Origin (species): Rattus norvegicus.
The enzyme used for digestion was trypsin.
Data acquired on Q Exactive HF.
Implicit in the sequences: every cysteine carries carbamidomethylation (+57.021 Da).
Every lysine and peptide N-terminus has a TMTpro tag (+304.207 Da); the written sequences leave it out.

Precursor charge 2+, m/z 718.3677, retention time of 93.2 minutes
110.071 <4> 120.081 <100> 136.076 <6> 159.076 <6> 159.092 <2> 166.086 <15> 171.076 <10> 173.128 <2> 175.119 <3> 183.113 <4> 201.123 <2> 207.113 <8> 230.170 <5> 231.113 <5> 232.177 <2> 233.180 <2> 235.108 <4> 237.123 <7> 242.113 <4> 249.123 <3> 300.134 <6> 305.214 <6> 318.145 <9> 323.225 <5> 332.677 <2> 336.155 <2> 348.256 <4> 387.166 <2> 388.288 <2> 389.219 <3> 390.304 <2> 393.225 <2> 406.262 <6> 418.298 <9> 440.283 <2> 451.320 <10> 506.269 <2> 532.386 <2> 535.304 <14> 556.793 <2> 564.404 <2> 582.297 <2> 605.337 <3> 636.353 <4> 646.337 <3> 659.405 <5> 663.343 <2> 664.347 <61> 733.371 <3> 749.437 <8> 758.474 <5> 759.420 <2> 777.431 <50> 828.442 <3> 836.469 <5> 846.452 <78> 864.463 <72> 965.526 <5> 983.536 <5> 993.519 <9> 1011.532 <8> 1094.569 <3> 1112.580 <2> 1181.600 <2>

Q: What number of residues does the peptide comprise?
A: It contains 10 residues.

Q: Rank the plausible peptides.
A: TEELSFTSAF - 99%

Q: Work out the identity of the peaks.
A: 120.081 immonium F | 846.452 b5-H2O | 864.463 b5 | 664.347 b3 | 777.431 b4 | 166.086 y1 | 535.304 b2 | 318.145 int(SFT-H2O) | 993.519 b6-H2O | 207.113 int(SF-CO) | 1011.532 b6 | 749.437 a4 | 237.123 y2 | 305.214 cleaved tag | 406.262 b1 | 159.076 int(SA) | 836.469 a5 | 983.536 a6 | 231.113 int(FT-H2O) | 235.108 int(SF) | 183.113 int(LS-H2O) | 636.353 a3 | 1094.569 b7-H2O | 249.123 int(FT) | 646.337 b3-H2O | 759.420 b4-H2O | 336.155 int(SFT) | 1181.600 b8-H2O | 201.123 int(LS) | 173.128 int(LS-CO) | 1112.580 b7